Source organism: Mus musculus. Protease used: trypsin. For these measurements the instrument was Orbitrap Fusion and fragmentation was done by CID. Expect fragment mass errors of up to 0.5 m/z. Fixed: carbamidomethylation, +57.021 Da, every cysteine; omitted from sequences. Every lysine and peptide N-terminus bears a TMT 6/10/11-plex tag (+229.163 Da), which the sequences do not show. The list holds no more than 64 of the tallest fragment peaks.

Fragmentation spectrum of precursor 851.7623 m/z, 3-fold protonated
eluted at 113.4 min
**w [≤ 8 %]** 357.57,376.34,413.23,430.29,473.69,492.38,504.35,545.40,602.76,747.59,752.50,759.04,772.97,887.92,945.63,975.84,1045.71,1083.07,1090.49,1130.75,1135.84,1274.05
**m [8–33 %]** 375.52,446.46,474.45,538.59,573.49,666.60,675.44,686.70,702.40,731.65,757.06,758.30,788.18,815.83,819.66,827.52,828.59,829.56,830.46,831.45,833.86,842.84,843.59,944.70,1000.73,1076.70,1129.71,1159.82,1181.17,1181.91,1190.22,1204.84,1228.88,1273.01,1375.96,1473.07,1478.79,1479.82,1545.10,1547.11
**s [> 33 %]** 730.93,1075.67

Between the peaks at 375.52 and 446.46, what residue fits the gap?
Between the peaks lies a gap of 70.94, matching alanine (A), for which the residue mass is 71.04.

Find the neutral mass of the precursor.
From (m/z − 1.00728) × 3 we get 2552.265 Da.

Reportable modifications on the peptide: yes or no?
Negative.

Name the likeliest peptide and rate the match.
1) SGQALAAFCLTEPSSGSDVASIR | confident, 99%

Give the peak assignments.
y11+ at 1075.67, b12-H2O++ at 730.93, b12+ at 1478.79, b7+ at 828.59, b11-H2O++ at 666.60, b4+ at 573.49, y3+ at 375.52, b11++ at 675.44, a3+ at 474.45, y11++ at 538.59, y12+ at 1204.84, b22-H2O++ at 1181.17, b5+ at 686.70, y4+ at 446.46, y11+ iso1 at 1076.70, b22++ at 1190.22, b7+ iso1 at 829.56, b12+ iso1 at 1479.82, y7+ at 747.59, b9+ at 1135.84, b8+ at 975.84, y12++ at 602.76, b19-H2O++ at 1045.71, y3+ iso1 at 376.34

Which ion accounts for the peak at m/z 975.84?
That peak, m/z 975.84, is b8+: the first 8 residues (SGQALAAF), charge 1+.